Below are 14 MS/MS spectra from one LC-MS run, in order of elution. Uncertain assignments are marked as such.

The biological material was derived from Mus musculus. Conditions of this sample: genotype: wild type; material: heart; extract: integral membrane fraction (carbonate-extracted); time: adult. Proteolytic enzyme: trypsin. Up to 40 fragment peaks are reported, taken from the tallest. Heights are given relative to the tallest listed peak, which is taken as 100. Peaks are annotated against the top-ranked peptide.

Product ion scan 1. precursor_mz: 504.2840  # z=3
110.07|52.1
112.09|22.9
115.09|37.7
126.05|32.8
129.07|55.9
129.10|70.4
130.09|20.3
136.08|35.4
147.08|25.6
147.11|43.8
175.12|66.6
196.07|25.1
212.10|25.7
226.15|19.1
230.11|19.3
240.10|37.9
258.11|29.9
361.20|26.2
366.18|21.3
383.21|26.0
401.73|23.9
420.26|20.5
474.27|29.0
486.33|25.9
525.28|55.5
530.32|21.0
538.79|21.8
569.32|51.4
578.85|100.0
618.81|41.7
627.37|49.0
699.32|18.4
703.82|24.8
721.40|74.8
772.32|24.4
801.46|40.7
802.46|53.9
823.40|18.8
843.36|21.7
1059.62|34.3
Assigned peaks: 147.11 -> y1+ +K | 525.28 -> y5+ | 721.40 -> y7+ +PV | 361.20 -> y7++ | 1059.62 -> y10+ +PKL | 530.32 -> y10++ | 578.85 -> y11++ +P | 627.37 -> y12++ +P | 258.11 -> b2+ +[Formyl]-TQ | 129.10 -> y1-H2O+ | 130.09 -> y1-NH3+ | 240.10 -> b2-H2O+ | 230.11 -> a2+ | 420.26 -> PPPK internal | 110.07 -> immonium H
Possible sequences:
- [Formyl]-TQPPPKLPVGPSHK, 25%
- T[Formyl]QPPPKLPVGPSHK, 10%
- something else, 65%
Localization is not certain.
Measured neutral mass: 1509.830 Da

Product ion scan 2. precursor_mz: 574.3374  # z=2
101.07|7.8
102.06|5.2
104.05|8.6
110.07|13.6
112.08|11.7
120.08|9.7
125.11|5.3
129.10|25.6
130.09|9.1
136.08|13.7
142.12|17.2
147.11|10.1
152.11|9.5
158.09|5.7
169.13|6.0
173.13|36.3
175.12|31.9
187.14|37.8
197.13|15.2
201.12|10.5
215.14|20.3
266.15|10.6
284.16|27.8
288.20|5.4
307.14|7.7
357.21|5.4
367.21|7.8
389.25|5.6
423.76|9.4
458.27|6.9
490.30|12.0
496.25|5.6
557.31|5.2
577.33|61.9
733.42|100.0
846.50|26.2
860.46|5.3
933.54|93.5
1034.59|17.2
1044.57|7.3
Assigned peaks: 175.12 -> y1+ +R | 288.20 -> y2+ +L | 389.25 -> y3+ +T | 490.30 -> y4+ +T | 577.33 -> y5+ +S | 733.42 -> y6+ +K[Formyl] | 367.21 -> y6++ | 846.50 -> y7+ +I | 423.76 -> y7++ | 933.54 -> y8+ +S | 1034.59 -> y9+ +T | 215.14 -> b2+ +LT | 158.09 -> y1-NH3+ | 458.27 -> y8-H2O++ | 197.13 -> b2-H2O+ | 284.16 -> b3-H2O+ | 187.14 -> a2+ | 173.13 -> SI-CO internal | 201.12 -> SI internal | 357.21 -> SIK[Formyl] internal
Possible sequences:
- LTSIK[Formyl]STTLR, 90%
Measured neutral mass: 1146.660 Da; Residues whose order the peaks leave open: none

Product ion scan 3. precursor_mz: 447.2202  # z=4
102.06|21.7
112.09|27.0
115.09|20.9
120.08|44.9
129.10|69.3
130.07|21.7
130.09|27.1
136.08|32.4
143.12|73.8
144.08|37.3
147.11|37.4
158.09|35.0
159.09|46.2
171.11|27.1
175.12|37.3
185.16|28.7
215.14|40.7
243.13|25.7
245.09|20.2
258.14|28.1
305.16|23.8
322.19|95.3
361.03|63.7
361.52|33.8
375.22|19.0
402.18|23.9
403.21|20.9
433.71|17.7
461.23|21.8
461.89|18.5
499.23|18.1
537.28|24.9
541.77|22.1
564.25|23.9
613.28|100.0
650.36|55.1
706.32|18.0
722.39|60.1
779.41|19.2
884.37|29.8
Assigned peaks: 147.11 -> y1+ +K | 375.22 -> y3+ +VE | 433.71 -> b6++ | 499.23 -> b7++ +M | 613.28 -> b9++ +ID | 706.32 -> b10++ +W | 129.10 -> y1-H2O+ | 130.09 -> y1-NH3+ | 258.14 -> y2-H2O+ | 102.06 -> immonium E | 112.09 -> immonium R-NH3 | 159.09 -> immonium W
Possible sequences:
- RK[Carbamidomethyl]EEEHMIDWVEK, 20%
- RKEEEH[Carbamidomethyl]MIDWVEK, 15%
- something else, 65%
Localization is not certain.
Measured neutral mass: 1784.852 Da

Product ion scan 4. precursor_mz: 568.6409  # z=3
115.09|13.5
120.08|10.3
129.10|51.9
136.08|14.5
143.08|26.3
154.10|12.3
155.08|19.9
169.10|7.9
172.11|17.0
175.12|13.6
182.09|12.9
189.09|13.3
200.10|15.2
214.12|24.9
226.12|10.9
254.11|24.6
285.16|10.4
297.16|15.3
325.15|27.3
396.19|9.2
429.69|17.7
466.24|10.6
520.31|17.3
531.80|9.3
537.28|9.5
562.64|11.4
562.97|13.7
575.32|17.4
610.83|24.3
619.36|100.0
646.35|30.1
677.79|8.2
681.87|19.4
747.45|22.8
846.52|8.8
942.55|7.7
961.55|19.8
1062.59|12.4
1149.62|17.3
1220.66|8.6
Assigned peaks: 175.12 -> y1+ +R | 619.36 -> y5+ | 747.45 -> y6+ +K | 846.52 -> y7+ +V | 961.55 -> y8+ +S[Formyl] | 1062.59 -> y9+ +T | 531.80 -> y9++ | 1149.62 -> y10+ +S | 575.32 -> y10++ | 1220.66 -> y11+ +A | 610.83 -> y11++ | 646.35 -> y12++ +A | 681.87 -> y13++ +A | 200.10 -> b2+ +QA | 182.09 -> b2-H2O+ | 254.11 -> b3-NH3+ | 325.15 -> b4-NH3+ | 396.19 -> b5-NH3+ | 466.24 -> b6-H2O+ | 537.28 -> b7-H2O+ | 172.11 -> a2+ | 562.64 -> precursor-H2O+++ | 562.97 -> precursor-NH3+++ | 115.09 -> AA-CO internal | 143.08 -> AA internal | 189.09 -> ST internal | 214.12 -> AAA internal | 285.16 -> AAAA internal | 120.08 -> immonium F
Possible sequences:
- QAAAAAASTS[Formyl]VKPIFSR, 85%
- something else, 15%
Measured neutral mass: 1702.901 Da; Residues whose order the peaks leave open: Q1-A2, P13-S16

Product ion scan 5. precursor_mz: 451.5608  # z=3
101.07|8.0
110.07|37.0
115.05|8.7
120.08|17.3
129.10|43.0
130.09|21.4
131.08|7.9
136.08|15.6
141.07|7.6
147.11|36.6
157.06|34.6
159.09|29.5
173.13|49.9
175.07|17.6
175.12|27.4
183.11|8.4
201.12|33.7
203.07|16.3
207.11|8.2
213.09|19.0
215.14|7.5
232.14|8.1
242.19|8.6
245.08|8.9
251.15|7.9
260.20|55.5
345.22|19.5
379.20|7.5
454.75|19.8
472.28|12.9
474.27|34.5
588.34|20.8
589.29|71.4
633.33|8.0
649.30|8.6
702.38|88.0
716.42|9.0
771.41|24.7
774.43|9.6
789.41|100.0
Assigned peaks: 147.11 -> y1+ +K | 260.20 -> y2+ +L | 472.28 -> y4+ +PD | 454.75 -> y8++ | 633.33 -> y11++ +DEI | 203.07 -> b2+ +SD | 129.10 -> y1-H2O+ | 130.09 -> y1-NH3+ | 242.19 -> y2-H2O+ | 175.07 -> a2+ | 110.07 -> immonium H
Possible sequences:
- SDEIHAS[Formyl]LPDLK, 85%
- something else, 15%
Measured neutral mass: 1351.661 Da; Residues whose order the peaks leave open: E3-I4, H5-L8, P9-D10

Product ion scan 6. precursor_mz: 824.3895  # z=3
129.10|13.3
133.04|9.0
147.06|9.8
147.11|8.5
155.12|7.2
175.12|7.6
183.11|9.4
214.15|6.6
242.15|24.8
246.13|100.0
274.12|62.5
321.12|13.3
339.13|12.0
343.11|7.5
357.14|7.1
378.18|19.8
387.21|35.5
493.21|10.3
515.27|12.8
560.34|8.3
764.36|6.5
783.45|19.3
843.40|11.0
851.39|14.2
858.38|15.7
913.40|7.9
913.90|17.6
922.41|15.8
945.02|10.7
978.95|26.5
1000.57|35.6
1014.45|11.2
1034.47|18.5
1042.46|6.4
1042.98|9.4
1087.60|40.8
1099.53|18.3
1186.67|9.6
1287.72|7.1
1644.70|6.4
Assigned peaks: 147.11 -> y1+ +K | 378.18 -> y3+ +C[Carbamidomethyl]A | 493.21 -> y4+ +D | 764.36 -> y7+ +GTL | 851.39 -> y8+ +S | 1014.45 -> y9+ +Y | 1644.70 -> y15+ | 858.38 -> y16++ +A | 922.41 -> y17++ +Q | 978.95 -> y18++ +I | 1042.98 -> y19++ +Q | 1099.53 -> y20++ +L | 274.12 -> b2+ +C[Carbamidomethyl]L | 387.21 -> b3+ +L | 515.27 -> b4+ +Q | 129.10 -> y1-H2O+ | 913.40 -> y17-H2O++ | 913.90 -> y17-NH3++ | 1034.47 -> y19-NH3++ | 133.04 -> a1+ | 246.13 -> a2+ | 214.15 -> LQ-CO internal | 242.15 -> LQ internal
Possible sequences:
- C[Carbamidomethyl]LLQIQASS[Formyl]GENKYSGTLDC[Carbamidomethyl]AK, 45%
- C[Carbamidomethyl]LLQIQAS[Formyl]SGENKYSGTLDC[Carbamidomethyl]AK, 45%
- something else, 10%
Localization is not certain.
Measured neutral mass: 2470.147 Da

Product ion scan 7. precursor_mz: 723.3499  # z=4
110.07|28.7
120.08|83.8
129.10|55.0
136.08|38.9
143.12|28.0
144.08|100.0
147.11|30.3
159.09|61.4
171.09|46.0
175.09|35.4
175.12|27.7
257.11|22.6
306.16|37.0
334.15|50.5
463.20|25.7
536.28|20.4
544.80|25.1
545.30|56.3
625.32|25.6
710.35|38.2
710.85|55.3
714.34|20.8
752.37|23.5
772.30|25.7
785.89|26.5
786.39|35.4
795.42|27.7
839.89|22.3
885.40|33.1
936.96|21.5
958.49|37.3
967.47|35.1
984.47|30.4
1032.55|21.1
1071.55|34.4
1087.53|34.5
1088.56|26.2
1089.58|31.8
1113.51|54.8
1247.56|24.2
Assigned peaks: 147.11 -> y1+ +K | 1032.55 -> y9+ | 936.96 -> y17++ | 129.10 -> y1-H2O+ | 958.49 -> y8-NH3+ | 143.12 -> a2+ | 110.07 -> immonium H | 120.08 -> immonium F
Possible sequences:
- GIGFGQGAGC[Carbamidomethyl]LSTDTGEHLGLQFQQSPK, 60%
- something else, 40%
Measured neutral mass: 2889.370 Da

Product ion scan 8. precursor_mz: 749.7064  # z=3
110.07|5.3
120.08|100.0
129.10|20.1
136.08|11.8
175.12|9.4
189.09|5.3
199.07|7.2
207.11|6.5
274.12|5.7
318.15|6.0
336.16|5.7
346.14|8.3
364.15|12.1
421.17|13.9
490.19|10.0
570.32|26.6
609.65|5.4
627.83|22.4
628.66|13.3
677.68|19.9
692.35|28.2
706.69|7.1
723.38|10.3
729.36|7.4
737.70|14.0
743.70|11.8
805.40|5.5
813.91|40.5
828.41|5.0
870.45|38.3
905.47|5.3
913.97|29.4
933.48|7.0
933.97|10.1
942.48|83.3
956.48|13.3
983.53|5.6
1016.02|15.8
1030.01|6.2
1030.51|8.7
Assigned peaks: 175.12 -> y1+ +R | 723.38 -> y6+ | 870.45 -> y7+ +F | 983.53 -> y8+ +I | 570.32 -> y9++ +R | 627.83 -> y10++ +D | 692.35 -> y11++ +E | 813.91 -> y13++ +KD | 913.97 -> y15++ +SL | 942.48 -> y16++ +G | 628.66 -> y16+++ | 1016.02 -> y17++ +F | 677.68 -> y17+++ | 706.69 -> y18+++ +S | 364.15 -> b3+ +[Formyl]-TSF | 421.17 -> b4+ +G | 805.40 -> y13-NH3++ | 905.47 -> y15-NH3++ | 933.48 -> y16-H2O++ | 933.97 -> y16-NH3++ | 199.07 -> b2-H2O+ | 346.14 -> b3-H2O+ | 490.19 -> b5-H2O+ | 189.09 -> a2+ | 336.16 -> a3+ | 743.70 -> precursor-H2O+++ | 120.08 -> immonium F | 136.08 -> immonium Y
Possible sequences:
- [Formyl]-TSFGSLKDEDRIFTNLYGR, 85%
- something else, 15%
Measured neutral mass: 2246.097 Da; Residues whose order the peaks leave open: S5-L6, K7-D8, T14-G18

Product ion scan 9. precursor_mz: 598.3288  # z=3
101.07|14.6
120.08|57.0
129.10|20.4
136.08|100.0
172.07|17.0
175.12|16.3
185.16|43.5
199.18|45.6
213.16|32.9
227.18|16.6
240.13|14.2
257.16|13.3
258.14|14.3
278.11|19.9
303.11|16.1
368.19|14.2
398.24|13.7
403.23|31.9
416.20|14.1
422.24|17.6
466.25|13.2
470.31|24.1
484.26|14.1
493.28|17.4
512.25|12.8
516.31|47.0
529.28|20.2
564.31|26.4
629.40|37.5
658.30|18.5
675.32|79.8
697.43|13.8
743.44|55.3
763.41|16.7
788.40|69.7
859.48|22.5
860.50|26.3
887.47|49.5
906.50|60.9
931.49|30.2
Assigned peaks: 175.12 -> y1+ +R | 403.23 -> y3+ +S[Formyl]L | 516.31 -> y4+ +L | 629.40 -> y5+ +L | 743.44 -> y6+ +N | 906.50 -> y7+ +Y | 675.32 -> b5+ | 788.40 -> b6+ +I | 887.47 -> b7+ +V | 658.30 -> b5-NH3+ | 101.07 -> a1+ | 859.48 -> a7+ | 185.16 -> IV-CO internal | 199.18 -> LL-CO internal | 213.16 -> IV internal | 227.18 -> LL internal | 278.11 -> YN internal | 120.08 -> immonium F | 136.08 -> immonium Y
Possible sequences:
- QNRFEIVYNLLS[Formyl]LR, 90%
Measured neutral mass: 1791.965 Da; Residues whose order the peaks leave open: Q1-E5, S12-L13

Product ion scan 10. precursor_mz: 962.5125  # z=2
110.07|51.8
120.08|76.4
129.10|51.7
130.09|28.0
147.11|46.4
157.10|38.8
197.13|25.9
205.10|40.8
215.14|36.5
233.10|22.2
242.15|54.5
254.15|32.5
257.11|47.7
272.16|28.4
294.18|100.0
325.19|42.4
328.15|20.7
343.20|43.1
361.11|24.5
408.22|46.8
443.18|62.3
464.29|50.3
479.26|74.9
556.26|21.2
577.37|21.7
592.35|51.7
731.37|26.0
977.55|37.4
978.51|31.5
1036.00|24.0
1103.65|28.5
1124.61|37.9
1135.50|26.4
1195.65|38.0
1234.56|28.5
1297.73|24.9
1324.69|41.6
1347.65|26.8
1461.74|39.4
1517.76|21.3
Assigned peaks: 147.11 -> y1+ +K | 294.18 -> y2+ +F | 464.29 -> y4+ +GL | 577.37 -> y5+ +I | 1103.65 -> y10+ | 1297.73 -> y12+ +GH | 257.11 -> b2+ +[Formyl]-VE | 328.15 -> b3+ +A | 443.18 -> b4+ +D | 556.26 -> b5+ +L | 1135.50 -> b11+ | 1234.56 -> b12+ +V | 1347.65 -> b13+ +L | 1517.76 -> b15+ +IG | 129.10 -> y1-H2O+ | 130.09 -> y1-NH3+ | 242.15 -> LAG internal | 110.07 -> immonium H | 120.08 -> immonium F
Possible sequences:
- [Formyl]-VEADLAGHGQEVLIGLFK, 85%
- something else, 15%
Measured neutral mass: 1923.010 Da; Residues whose order the peaks leave open: V1-E2, G7-H8, G9-E11

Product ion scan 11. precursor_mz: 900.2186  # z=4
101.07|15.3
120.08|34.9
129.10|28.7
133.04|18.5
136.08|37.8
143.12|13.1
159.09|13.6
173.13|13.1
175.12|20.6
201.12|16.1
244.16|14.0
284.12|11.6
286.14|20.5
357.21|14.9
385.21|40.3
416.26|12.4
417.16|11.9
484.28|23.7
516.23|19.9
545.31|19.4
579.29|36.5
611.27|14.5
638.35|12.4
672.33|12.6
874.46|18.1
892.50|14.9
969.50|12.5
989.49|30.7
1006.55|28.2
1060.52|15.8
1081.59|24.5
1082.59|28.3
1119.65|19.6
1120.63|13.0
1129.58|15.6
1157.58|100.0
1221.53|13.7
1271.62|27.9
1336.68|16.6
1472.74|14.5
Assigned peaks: 175.12 -> y1+ +R | 416.26 -> y4+ +AVA | 545.31 -> y5+ +E | 874.46 -> y8+ +S[Formyl]TL | 989.49 -> y9+ +D | 1060.52 -> y10+ +A | 1157.58 -> y11+ +P | 579.29 -> y11++ | 1271.62 -> y12+ +N | 892.50 -> b8+ | 1006.55 -> b10+ +GG | 1119.65 -> b11+ +I | 1336.68 -> b13+ +C[Carbamidomethyl]G | 173.13 -> SL-CO internal | 201.12 -> SL internal | 284.12 -> PAD internal | 133.04 -> immonium C(cam) | 136.08 -> immonium Y
Possible sequences:
- KTYITTALGGIC[Carbamidomethyl]GIIGSAYSVSLNPADS[Formyl]TLEAVAR, 25%
- KTYITTALGGIC[Carbamidomethyl]GIIGSAYSVSLNPADST[Formyl]LEAVAR, 15%
- something else, 60%
Localization is not certain.
Measured neutral mass: 3596.845 Da

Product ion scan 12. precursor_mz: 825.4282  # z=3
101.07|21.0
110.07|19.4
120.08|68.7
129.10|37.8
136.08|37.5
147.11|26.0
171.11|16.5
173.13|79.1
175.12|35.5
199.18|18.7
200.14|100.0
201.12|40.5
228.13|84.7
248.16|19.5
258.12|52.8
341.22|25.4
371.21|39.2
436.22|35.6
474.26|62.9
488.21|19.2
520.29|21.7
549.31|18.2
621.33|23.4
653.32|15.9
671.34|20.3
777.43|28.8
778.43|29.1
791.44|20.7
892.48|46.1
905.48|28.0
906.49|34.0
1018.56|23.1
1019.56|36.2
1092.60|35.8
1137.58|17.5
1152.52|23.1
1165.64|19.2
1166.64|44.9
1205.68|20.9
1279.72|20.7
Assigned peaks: 147.11 -> y1+ +K | 436.22 -> y4+ +SAM | 549.31 -> y5+ +I | 791.44 -> y7+ +EL | 892.48 -> y8+ +T | 1092.60 -> y10+ +SI | 1205.68 -> y11+ +I | 171.11 -> b2+ +LG | 671.34 -> b7+ | 129.10 -> y1-H2O+ | 653.32 -> b7-H2O+ | 1152.52 -> b12-H2O+ | 101.07 -> immonium Q
Possible sequences:
- LGPSQSTPTGES[Formyl]VISITELISAMK, 25%
- LGPSQSTPT[Formyl]GESVISITELISAMK, 15%
- something else, 60%
Localization is not certain.
Measured neutral mass: 2473.263 Da

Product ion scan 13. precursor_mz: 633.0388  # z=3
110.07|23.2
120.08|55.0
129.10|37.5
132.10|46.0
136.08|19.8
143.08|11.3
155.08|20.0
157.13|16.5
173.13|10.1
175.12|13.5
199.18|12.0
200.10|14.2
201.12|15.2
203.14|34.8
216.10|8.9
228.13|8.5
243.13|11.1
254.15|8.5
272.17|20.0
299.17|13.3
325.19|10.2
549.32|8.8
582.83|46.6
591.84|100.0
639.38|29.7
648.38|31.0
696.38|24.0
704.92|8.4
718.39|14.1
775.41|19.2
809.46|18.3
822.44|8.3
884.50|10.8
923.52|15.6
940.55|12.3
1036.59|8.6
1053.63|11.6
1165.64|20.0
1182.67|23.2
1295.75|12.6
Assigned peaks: 132.10 -> y1+ +L | 203.14 -> y2+ +A | 200.10 -> b2+ +QA | 299.17 -> b3+ +V | 940.55 -> b8+ | 1053.63 -> b9+ +I | 1182.67 -> b10+ +E | 591.84 -> b10++ | 1295.75 -> b11+ +I | 648.38 -> b11++ | 704.92 -> b12++ +I | 923.52 -> b8-NH3+ | 1036.59 -> b9-NH3+ | 1165.64 -> b10-NH3+ | 582.83 -> b10-H2O++ | 639.38 -> b11-H2O++ | 143.08 -> AA internal | 173.13 -> IS-CO internal | 201.12 -> IS internal | 216.10 -> SGA internal | 243.13 -> EL internal
Possible sequences:
- QAVITK[Carbamidomethyl]ELIEIISGAAAL, 65%
- QAVITKE[Carbamidomethyl]LIEIISGAAAL, 5%
- something else, 30%
Localization is not certain.
Measured neutral mass: 1896.095 Da

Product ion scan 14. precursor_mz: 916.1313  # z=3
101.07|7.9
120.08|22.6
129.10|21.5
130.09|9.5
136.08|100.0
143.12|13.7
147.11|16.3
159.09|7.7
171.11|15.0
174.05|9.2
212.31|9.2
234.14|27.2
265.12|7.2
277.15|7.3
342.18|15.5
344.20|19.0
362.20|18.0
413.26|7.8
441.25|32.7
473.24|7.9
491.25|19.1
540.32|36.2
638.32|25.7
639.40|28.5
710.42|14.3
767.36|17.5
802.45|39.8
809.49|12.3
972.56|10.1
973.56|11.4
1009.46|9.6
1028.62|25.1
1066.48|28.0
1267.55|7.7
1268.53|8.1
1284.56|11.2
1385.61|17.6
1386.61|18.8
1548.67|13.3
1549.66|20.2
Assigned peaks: 147.11 -> y1+ +K | 234.14 -> y2+ +S | 362.20 -> y3+ +Q | 491.25 -> y4+ +E | 638.32 -> y5+ +F | 767.36 -> y6+ +E | 1009.46 -> y8+ +NQ | 1066.48 -> y9+ +G | 1284.56 -> y10+ +W[Dioxidation] | 1385.61 -> y11+ +T | 1548.67 -> y12+ +Y | 171.11 -> b2+ +VA | 710.42 -> b7+ | 809.49 -> b8+ +V | 972.56 -> b9+ +Y | 129.10 -> y1-H2O+ | 130.09 -> y1-NH3+ | 344.20 -> y3-H2O+ | 473.24 -> y4-H2O+ | 1267.55 -> y10-NH3+ | 143.12 -> a2+ | 265.12 -> YT internal | 277.15 -> YL internal | 342.18 -> PPF internal | 441.25 -> PPFV internal | 540.32 -> PPFVV internal | 101.07 -> immonium Q | 120.08 -> immonium F | 136.08 -> immonium Y | 159.09 -> immonium W | 973.56 -> b9+ 13C | 1386.61 -> y11+ 13C
Possible sequences:
- VAPPFVVVYLIYTW[Dioxidation]GNQEFEQSK, 90%
Measured neutral mass: 2745.372 Da; Residues whose order the peaks leave open: V1-A2, P3-V7, N16-Q17